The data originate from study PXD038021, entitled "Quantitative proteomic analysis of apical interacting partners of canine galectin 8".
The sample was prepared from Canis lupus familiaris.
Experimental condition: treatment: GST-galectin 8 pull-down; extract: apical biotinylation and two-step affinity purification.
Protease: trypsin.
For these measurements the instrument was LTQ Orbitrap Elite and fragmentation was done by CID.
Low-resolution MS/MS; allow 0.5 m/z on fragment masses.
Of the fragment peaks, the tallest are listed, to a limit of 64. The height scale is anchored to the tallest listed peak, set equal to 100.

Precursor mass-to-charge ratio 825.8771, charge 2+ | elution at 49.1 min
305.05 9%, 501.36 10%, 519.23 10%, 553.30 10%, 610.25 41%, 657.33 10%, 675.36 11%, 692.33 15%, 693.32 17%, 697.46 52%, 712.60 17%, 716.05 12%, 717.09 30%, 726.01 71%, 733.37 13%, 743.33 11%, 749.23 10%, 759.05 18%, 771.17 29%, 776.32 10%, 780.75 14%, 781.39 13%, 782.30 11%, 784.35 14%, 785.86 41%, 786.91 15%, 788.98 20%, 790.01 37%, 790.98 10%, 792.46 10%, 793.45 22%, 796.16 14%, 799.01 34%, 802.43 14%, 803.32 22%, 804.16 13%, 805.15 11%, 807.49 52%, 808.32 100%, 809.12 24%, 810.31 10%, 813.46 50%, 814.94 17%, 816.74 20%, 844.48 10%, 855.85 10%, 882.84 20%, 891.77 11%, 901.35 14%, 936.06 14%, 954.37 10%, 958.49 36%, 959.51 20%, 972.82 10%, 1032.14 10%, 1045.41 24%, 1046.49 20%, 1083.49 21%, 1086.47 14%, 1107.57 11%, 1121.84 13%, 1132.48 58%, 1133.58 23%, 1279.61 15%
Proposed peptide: SIGGGFSSGGFSGGSFSR, 50%; alternatively SLGGGFSSGGFSGGSFSR, 50%
Leucine and isoleucine cannot be told apart here.
Fragment ions, assuming the first: y5 = 553.30; y6 = 610.25; y8 = 844.48; y9 = 901.35; y10 = 958.49; y11 = 1045.41; y12 = 1132.48; y13 = 1279.61; y16^2 = 726.01; b6 = 519.23; b8 = 693.32; b10 = 807.49; b11 = 954.37; b6-H2O = 501.36; b8-H2O = 675.36; y7 or y15^2 = 697.46; parent-H2O^2 = 816.74; y10+i = 959.51; y11+i = 1046.49; y12+i = 1133.58